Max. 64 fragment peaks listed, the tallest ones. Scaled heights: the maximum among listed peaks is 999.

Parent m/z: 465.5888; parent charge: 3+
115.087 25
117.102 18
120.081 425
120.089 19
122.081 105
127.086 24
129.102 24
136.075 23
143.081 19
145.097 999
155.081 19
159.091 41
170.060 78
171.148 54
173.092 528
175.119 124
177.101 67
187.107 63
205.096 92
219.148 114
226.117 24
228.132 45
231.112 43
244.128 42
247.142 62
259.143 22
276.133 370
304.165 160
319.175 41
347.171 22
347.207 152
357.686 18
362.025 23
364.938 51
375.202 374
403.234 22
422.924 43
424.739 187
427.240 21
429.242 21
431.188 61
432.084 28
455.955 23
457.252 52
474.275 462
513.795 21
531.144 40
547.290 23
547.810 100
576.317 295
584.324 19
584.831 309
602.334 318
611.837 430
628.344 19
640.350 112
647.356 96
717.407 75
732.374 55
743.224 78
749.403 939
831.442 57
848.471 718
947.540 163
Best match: TAAGFVVFQGNKR
Match probability: 99%
Other possibilities: n/a
Modified residues: none; Molecular formula: C63H99N19O17; Calculated mass: 1393.7466 Da; Bonds covered: 10 of 12; Species: Homo sapiens; Observed mass: 1393.745 Da; Order not fixed by the main ion series: G10-K12
Annotation:
115.087,int(AA-CO)
120.081,Imm-F
143.081,int(AA)
145.097,a2
155.081,b2-H2O
173.092,b2
175.119,y1
177.101,int(GF-CO)
205.096,int(GF)
219.148,int(FV-CO)
226.117,b3-H2O
244.128,b3
247.142,int(FV)
276.133,int(FQ)
304.165,int(GFV)
347.171,int(AAGF)
375.202,y6^2+
403.234,int(GFVV)
424.739,y7^2+
457.252,y4-NH3
474.275,y4
547.290,b6
547.810,y9^2+
576.317,y10^2+
602.334,y5
611.837,y11^2+
628.344,b7-H2O
647.356,y12^2+
732.374,y6-NH3
749.403,y6
831.442,y7-NH3
848.471,y7
947.540,y8

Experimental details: Biological source: Homo sapiens. Fragmented by HCD.